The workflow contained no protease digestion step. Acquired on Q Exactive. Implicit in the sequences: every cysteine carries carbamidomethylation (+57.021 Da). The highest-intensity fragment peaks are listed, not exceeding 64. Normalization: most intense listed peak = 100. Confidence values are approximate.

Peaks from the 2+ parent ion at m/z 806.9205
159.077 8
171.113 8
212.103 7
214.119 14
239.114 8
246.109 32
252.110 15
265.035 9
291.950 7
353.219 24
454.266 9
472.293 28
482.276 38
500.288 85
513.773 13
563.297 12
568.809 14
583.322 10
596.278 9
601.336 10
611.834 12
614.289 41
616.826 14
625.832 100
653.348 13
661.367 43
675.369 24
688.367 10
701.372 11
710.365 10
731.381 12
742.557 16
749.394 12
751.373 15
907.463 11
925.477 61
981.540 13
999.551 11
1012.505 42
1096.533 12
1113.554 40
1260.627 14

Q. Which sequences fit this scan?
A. {"[Gln->pyro-Glu]-QIKFTSPLTHNVSGT": "high"}

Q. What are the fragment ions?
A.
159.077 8 y2-H2O
171.113 8 unassigned
212.103 7 unassigned
214.119 14 internal-NV
239.114 8 internal-TH
246.109 32 y3-H2O
252.110 15 internal-HN
265.035 9 unassigned
291.950 7 unassigned
353.219 24 b3
454.266 9 unassigned
472.293 28 a4
482.276 38 b4-H2O
500.288 85 b4
513.773 13 unassigned
563.297 12 internal-PLTHN
568.809 14 b10^2+
583.322 10 b5-H2O
596.278 9 y6-H2O
601.336 10 b5
611.834 12 unassigned
614.289 41 y6
616.826 14 b11-H2O^2+
625.832 100 b11^2+
653.348 13 unassigned
661.367 43 unassigned
675.369 24 b12^2+
688.367 10 b6
701.372 11 unassigned
710.365 10 b13-NH3^2+
731.381 12 unassigned
742.557 16 unassigned
749.394 12 unassigned
751.373 15 unassigned
907.463 11 y9-H2O
925.477 61 y9
981.540 13 b9-H2O
999.551 11 b9
1012.505 42 y10
1096.533 12 y11-NH3
1113.554 40 y11
1260.627 14 y12

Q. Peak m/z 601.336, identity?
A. The annotation at m/z 601.336 is b5, which stands for the first 5 residues (QIKFT), charge 1+.

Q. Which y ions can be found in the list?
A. y6, y9, y10, y11 and y12.

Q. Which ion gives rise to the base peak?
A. m/z 625.832 is due to b11^2+, that is, the first 11 residues (QIKFTSPLTHN), charge 2+.